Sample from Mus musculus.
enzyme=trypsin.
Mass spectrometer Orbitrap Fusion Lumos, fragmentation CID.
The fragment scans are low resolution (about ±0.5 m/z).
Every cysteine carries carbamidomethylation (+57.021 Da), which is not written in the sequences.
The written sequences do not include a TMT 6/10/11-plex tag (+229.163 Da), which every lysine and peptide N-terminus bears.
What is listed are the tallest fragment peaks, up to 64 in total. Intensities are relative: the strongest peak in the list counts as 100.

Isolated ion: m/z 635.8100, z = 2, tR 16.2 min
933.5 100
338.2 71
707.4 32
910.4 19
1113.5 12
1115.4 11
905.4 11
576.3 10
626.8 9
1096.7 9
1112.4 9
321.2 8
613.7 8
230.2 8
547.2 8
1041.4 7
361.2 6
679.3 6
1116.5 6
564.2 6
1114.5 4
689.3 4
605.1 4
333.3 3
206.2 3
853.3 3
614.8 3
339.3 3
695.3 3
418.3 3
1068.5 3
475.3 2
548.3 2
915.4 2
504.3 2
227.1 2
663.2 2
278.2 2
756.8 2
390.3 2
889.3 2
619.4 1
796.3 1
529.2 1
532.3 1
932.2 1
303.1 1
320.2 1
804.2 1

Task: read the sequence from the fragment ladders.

The precursor is at m/z 635.8100, its charge is 2+, and its neutral mass is 1269.605 Da.

With water plus a proton (19.018) as the starting point, the y ladder from the C-terminus reads:
y2 338.2: +319.2 = a gap consistent with R + Y
y4 564.2: +226.0 = a gap consistent with E + P, or L/I + L/I
y5 695.3: +131.1 = M
y7 853.3: +158.0 = a gap consistent with A + S, or G + T
y8 910.4: +57.1 = G
Spacing between the final y ion and MH+: 360.2 = M with the terminal +229.16

The b-ion series, read from the N-terminus, with a start of 1.007 (one proton):
b1 361.2: +360.2 = M with the terminal +229.16
b2 418.3: +57.1 = G
b3 475.3: +57.0 = G
b4 576.3: +101.0 = T
b5 707.4: +131.1 = M
b7 933.5: +226.1 = a gap consistent with E + P, or L/I + L/I
b8 1096.7: +163.2 = Y
Subtract the last b ion from the whole peptide (MH+, less water): 155.9 = R

Together the steps give MGGTM<226.1>YR, with each open stretch written as its mass.

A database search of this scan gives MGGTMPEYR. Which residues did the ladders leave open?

PE weighs 226.095, for the gap of 226.1.
Total: 1269.605 Da calculated, 1269.605 Da from the precursor.

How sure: 0.99
Labelled peaks:
- 321.2: y2-NH3
- 333.3: a1
- 338.2: y2
- 361.2: b1
- 390.3: a2
- 418.3: b2
- 475.3: b3
- 547.2: y4-NH3
- 564.2: y4
- 576.3: b4
- 626.8: precursor-H2O++
- 679.3: a5
- 689.3: b5-H2O
- 695.3: y5
- 707.4: b5
- 853.3: y7
- 905.4: a7
- 910.4: y8
- 915.4: b7-H2O
- 933.5: b7
- 1068.5: a8
- 1096.7: b8